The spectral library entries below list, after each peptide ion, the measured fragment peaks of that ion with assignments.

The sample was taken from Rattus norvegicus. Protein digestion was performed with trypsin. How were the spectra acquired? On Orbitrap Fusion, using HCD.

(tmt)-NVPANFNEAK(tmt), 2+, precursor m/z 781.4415
120.081: 0.02 "imm F"
141.102: 0.04 "int. PA-CO"
155.126: 0.02
169.097: 0.03 "int. PA"
173.149: 0.07
175.156: 0.03
176.159: 0.06
176.165: 0.02
181.599: 0.03
186.153: 0.04
188.159: 0.05
229.167: 0.01
230.170: 0.67 "whole tag"
230.177: 0.03
247.196: 0.01
248.180: 0.04
262.118: 0.02 "int. NF"
273.212: 0.03
283.140: 0.12 "int. PAN"
299.191: 0.03
304.161: 0.04
316.218: 0.23 "a(1)"
343.210: 0.02
344.213: 1.00 "b(1)"
376.276: 0.19 "y(1)"
398.260: 0.02
402.214: 0.03
415.287: 0.38 "a(2)"
430.209: 0.03 "int. PANF"
443.281: 0.33 "b(2)"
447.313: 0.16 "y(2)"
499.230: 0.02
507.314: 0.02
527.224: 0.02
540.336: 0.02 "b(3)"
544.251: 0.02 "int. PANFN"
558.344: 0.02 "y(3)-H2O"
576.356: 0.06 "y(3)"
611.371: 0.03 "b(4)"
673.293: 0.02 "int. PANFNE"
673.371: 0.02 "y(4)-NH3"
690.398: 0.09 "y(4)"
725.415: 0.05 "b(5)"
749.865: 0.02
773.428: 0.05
837.466: 0.04 "y(5)"
838.469: 0.06
845.490: 0.02
935.487: 0.02
951.508: 0.03 "y(6)"
952.513: 0.04
962.472: 0.02
966.485: 0.01
987.526: 0.03
1022.547: 0.03 "y(7)"
1023.547: 0.03 "y(7) 13C"
1102.581: 0.02 "y(8)-NH3"
1103.572: 0.03
1116.568: 0.04
1119.598: 0.09 "y(8)"
1120.602: 0.25
1219.668: 0.03
1404.753: 0.03
1407.760: 0.03
Chance of being right: 0.99

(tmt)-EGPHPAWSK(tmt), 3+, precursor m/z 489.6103
120.081: 0.08
136.076: 0.08
141.102: 0.24 "int. PA-CO"
159.092: 0.22 "imm W"
169.097: 0.11 "int. PA"
173.149: 0.05
175.119: 0.07
176.159: 0.04
186.153: 0.04
188.159: 0.05
206.117: 0.10
207.124: 0.03 "int. PH-CO"
230.170: 0.81 "whole tag"
230.177: 0.05
235.119: 0.04 "int. PH"
248.181: 0.24
273.212: 0.04
277.151: 0.03
302.674: 0.07
303.682: 0.04
311.679: 0.68
316.684: 0.06 "y(3)-NH3^2"
325.677: 0.37 "b(4)^2"
329.238: 0.03
331.218: 0.10 "a(1)"
345.197: 0.16
359.213: 0.23 "b(1)"
374.204: 0.04 "b(5)^2"
376.276: 0.62 "y(1)"
388.240: 0.12 "a(2)"
395.725: 0.05
402.255: 0.08
409.722: 0.06 "b(6)^2"
415.232: 0.03
415.761: 0.05
416.235: 1.00 "b(2)"
424.251: 0.05
433.298: 0.04
445.297: 0.03 "y(2)-H2O"
447.313: 0.04
459.276: 0.05
459.776: 0.65
463.308: 0.73 "y(2)"
478.783: 0.03
481.279: 0.06
485.293: 0.03 "a(3)"
491.303: 0.04
513.287: 0.38 "b(3)"
517.298: 0.06 "y(7)-H2O^2"
543.277: 0.05
553.293: 0.04
574.355: 0.12
596.342: 0.03
622.351: 0.71 "a(4)"
631.398: 0.06
649.387: 0.68 "y(3)"
650.346: 0.51 "b(4)"
654.376: 0.04
654.876: 0.05
656.380: 0.06
720.425: 0.43 "y(4)"
760.420: 0.08
763.429: 0.07
817.477: 0.18 "y(5)"
Chance of being right: 0.99

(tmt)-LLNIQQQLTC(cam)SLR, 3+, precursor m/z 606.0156
120.081: 0.02
136.076: 0.02
155.118: 0.02
158.092: 0.02 "y(1)-NH3"
173.128: 0.02
175.119: 0.11 "y(1)"
230.170: 0.13 "whole tag"
239.114: 0.05
240.098: 0.10
242.150: 0.02 "int. IQ"
248.181: 0.05
257.124: 0.03 "int. QQ"
262.086: 0.02 "int. TC(cam)"
271.177: 0.03 "y(2)-NH3"
288.203: 0.03 "y(2)"
315.260: 0.07 "a(1)"
319.726: 0.05
343.255: 0.22 "b(1)"
349.118: 0.02 "int. TC(cam)S"
351.130: 0.02
353.182: 0.02
358.209: 0.02 "y(3)-NH3"
365.239: 0.02
368.157: 0.02
375.236: 0.06 "y(3)"
376.276: 0.04
377.239: 0.02
428.344: 0.03 "a(2)"
434.261: 0.03
444.191: 0.02
454.229: 0.02
456.339: 0.25 "b(2)"
493.298: 0.05
494.256: 0.02 "y(8)-H2O^2"
518.239: 0.03 "y(4)-NH3"
521.293: 0.04
535.266: 0.10 "y(4)"
542.387: 0.08 "a(3)"
569.379: 0.03
570.382: 1.00 "b(3)"
592.287: 0.02
619.288: 0.02 "y(5)-NH3"
636.314: 0.27 "y(5)"
655.471: 0.11 "a(4)"
683.466: 0.22 "b(4)"
700.493: 0.03
731.386: 0.02 "y(6)-H2O"
749.398: 0.23 "y(6)"
783.530: 0.02 "a(5)"
811.525: 0.14 "b(5)"
821.466: 0.01
822.970: 0.01
859.446: 0.02 "y(7)-H2O"
860.431: 0.05 "y(7)-NH3"
877.456: 0.17 "y(7)"
939.583: 0.04 "b(6)"
970.477: 0.03
971.466: 0.02
987.503: 0.03 "y(8)-H2O"
988.488: 0.07 "y(8)-NH3"
1005.514: 0.18 "y(8)"
1099.520: 0.03
1116.547: 0.03 "y(9)-NH3"
1133.573: 0.02 "y(9)"
Chance of being right: 0.99

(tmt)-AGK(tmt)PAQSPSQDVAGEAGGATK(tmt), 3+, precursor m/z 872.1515
138.055: 0.06
151.855: 0.12
151.873: 0.16
151.875: 0.16
151.884: 0.12
151.893: 0.05
157.097: 0.06
186.153: 0.05
188.160: 0.06
230.170: 1.00 "whole tag"
230.176: 0.07
248.180: 0.06
295.140: 0.06
300.669: 0.05
301.207: 0.07 "b(1)"
344.250: 0.15
358.247: 0.10 "b(3)^2"
376.277: 0.20 "y(1)"
428.177: 0.17 "int. PSQD"
428.295: 0.18
442.292: 0.18 "b(5)^2"
477.324: 0.25 "y(2)"
492.324: 0.27
506.322: 0.40 "b(6)^2"
535.841: 0.19
540.831: 0.10 "b(7)-H2O^2"
548.362: 0.08 "y(3)"
549.839: 0.33 "b(7)^2"
557.363: 0.05
558.361: 0.08
560.370: 0.06
561.370: 0.10
599.964: 0.05
605.383: 0.13 "y(4)"
627.882: 0.07
641.880: 0.06 "b(9)^2"
662.405: 0.24 "y(5)"
678.648: 0.05
687.493: 0.13 "a(3)"
691.911: 0.07
705.910: 0.14 "b(10)^2"
715.489: 0.23 "b(3)"
718.922: 0.05
733.441: 0.25 "y(6)"
754.420: 0.09 "b(11)-H2O^2"
754.910: 0.09 "b(11)-NH3^2"
762.921: 0.07
763.423: 0.85 "b(11)^2"
798.960: 0.08
811.359: 0.05
812.961: 0.13 "b(12)^2"
848.477: 0.09 "b(13)^2"
883.580: 0.07 "b(5)"
919.506: 0.17 "y(8)"
983.643: 0.08 "a(6)"
990.544: 0.26 "y(9)"
1011.636: 0.13 "b(6)"
1089.609: 0.07 "y(10)"
1091.875: 0.05
1098.670: 0.08 "b(7)"
1363.042: 0.05
1367.719: 0.08
1505.618: 0.09
1525.836: 0.06 "b(11)"
Chance of being right: 0.99

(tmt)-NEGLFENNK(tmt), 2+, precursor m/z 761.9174
120.081: 0.08 "imm F"
173.149: 0.06
175.156: 0.03
176.159: 0.05
186.153: 0.06
188.159: 0.10
188.166: 0.02
229.167: 0.02
230.170: 1.00 "whole tag"
230.176: 0.06
244.092: 0.02 "int. EN"
247.196: 0.03
248.181: 0.03
249.123: 0.02 "int. FE-CO"
273.212: 0.03
277.118: 0.03 "int. FE"
301.114: 0.02
313.244: 0.03
316.218: 0.11 "a(1)"
331.218: 0.02
344.213: 0.22 "b(1)"
345.198: 0.02
376.276: 0.15 "y(1)"
445.261: 0.17 "a(2)"
473.256: 0.24 "b(2)"
473.291: 0.02 "y(2)-NH3"
490.319: 0.07 "y(2)"
502.283: 0.02 "a(3)"
510.293: 0.06
513.252: 0.03 "b(3)-NH3"
530.278: 0.36 "b(3)"
538.803: 0.04
581.348: 0.04
587.336: 0.03 "y(3)-NH3"
595.344: 0.02
598.341: 0.02
604.362: 0.12 "y(3)"
615.367: 0.24 "a(4)"
626.335: 0.02 "b(4)-NH3"
643.362: 0.24 "b(4)"
659.864: 0.02
715.397: 0.02 "y(4)-H2O"
733.405: 0.08 "y(4)"
753.404: 0.02 "p-NH3^2"
773.405: 0.02 "b(5)-NH3"
790.430: 0.12 "b(5)"
880.472: 0.07 "y(5)"
891.477: 0.03 "a(6)"
919.473: 0.10 "b(6)"
988.492: 0.02
993.556: 0.02 "y(6)"
1033.517: 0.05 "b(7)"
1050.578: 0.06 "y(7)"
1147.557: 0.03 "b(8)"
1148.543: 0.05
1165.569: 0.03
1179.623: 0.02 "y(8)"
1293.664: 0.03
1347.680: 0.02
1350.690: 0.02
1364.703: 0.04
1365.699: 0.05
1367.707: 0.03
1368.708: 0.03
Chance of being right: 0.99